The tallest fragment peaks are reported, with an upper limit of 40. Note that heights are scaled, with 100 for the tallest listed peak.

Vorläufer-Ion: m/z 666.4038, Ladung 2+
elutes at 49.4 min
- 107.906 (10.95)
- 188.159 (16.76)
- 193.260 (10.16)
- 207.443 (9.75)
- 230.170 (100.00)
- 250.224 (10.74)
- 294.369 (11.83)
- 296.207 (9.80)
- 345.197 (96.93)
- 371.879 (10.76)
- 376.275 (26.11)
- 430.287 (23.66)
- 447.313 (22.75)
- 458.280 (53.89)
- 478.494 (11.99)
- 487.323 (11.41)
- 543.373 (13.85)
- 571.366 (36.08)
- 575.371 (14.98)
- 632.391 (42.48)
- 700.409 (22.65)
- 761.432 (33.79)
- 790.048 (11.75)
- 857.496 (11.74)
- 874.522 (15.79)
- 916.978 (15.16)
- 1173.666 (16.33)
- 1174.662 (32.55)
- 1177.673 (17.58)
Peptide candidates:
  (+229.16)-DLLEGQAK(+229.16): 99%
Mods: a TMT 6/10/11-plex tag on the N-terminus and a TMT 6/10/11-plex tag on K8; Elemental formula: C53[13C]8H104N12[15N]2O18; Error: +5.1 ppm; Explained intensity: 71%; Bond coverage: 7 of 7; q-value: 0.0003; Protein match: Mitochondrial import inner membrane translocase subunit TIM14 (DNAJC19, G1T6M1); Residues: 108-115; Taxon: Oryctolagus cuniculus
Fragment matches:
m/z 376.275: y1
m/z 447.313: y2
m/z 575.371: y3
m/z 632.391: y4
m/z 761.432: y5
m/z 874.522: y6
m/z 345.197: b1
m/z 458.280: b2
m/z 571.366: b3
m/z 700.409: b4
m/z 857.496: y6-NH3
m/z 430.287: a2
m/z 543.373: a3
m/z 230.170: whole tag

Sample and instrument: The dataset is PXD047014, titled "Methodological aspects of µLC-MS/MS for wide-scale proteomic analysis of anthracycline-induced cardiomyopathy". This one is from Oryctolagus cuniculus. LV myocardium lysed in SDC/urea, TCEP/MMTS, acetone precipitation, Lys-C/trypsin digestion, TMT 10-plex labelling and pooling, high-pH reversed-phase fractionation, microflow (HALO C18, 1 mm) or nanoflow LC on Q Exactive Plus, positive mode MS2. Sample details: strain: New Zealand White; material: left ventricular myocardium; tmt channels: daunorubicin-treated and saline control, 3 animals each. Protease used: trypsin. Precursors were fragmented using HCD.